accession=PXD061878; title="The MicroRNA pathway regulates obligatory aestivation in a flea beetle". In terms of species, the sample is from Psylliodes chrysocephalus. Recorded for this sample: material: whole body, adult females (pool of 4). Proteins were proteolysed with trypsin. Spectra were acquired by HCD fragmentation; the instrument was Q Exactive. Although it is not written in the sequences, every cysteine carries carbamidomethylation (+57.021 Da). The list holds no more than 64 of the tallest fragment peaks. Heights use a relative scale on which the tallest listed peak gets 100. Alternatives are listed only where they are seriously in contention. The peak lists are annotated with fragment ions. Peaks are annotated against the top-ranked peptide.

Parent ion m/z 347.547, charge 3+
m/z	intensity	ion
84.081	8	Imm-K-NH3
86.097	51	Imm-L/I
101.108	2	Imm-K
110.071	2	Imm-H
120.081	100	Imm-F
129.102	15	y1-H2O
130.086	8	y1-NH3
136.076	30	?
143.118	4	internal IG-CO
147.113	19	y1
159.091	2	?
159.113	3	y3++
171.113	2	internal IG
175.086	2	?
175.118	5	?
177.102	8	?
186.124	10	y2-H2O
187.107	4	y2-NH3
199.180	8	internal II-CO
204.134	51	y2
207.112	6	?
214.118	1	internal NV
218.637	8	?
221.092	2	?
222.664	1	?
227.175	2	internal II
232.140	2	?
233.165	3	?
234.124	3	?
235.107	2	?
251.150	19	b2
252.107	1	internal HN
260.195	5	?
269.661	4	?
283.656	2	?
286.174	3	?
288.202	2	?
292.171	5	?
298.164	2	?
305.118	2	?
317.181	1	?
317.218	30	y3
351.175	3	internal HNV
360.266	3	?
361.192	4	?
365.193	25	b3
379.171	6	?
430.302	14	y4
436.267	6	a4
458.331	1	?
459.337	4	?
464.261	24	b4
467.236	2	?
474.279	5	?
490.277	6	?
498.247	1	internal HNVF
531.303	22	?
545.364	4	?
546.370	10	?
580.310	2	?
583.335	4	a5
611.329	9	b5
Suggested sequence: LHNVFIIGK [0.99]
Modified residues: none
Formula: C50H81N13O11
Backbone bonds with an ion: 7 of 8
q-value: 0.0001
Species: Psylliodes chrysocephalus
Precursor neutral mass: 1039.619 Da
Residues the ladder does not order: L1-H2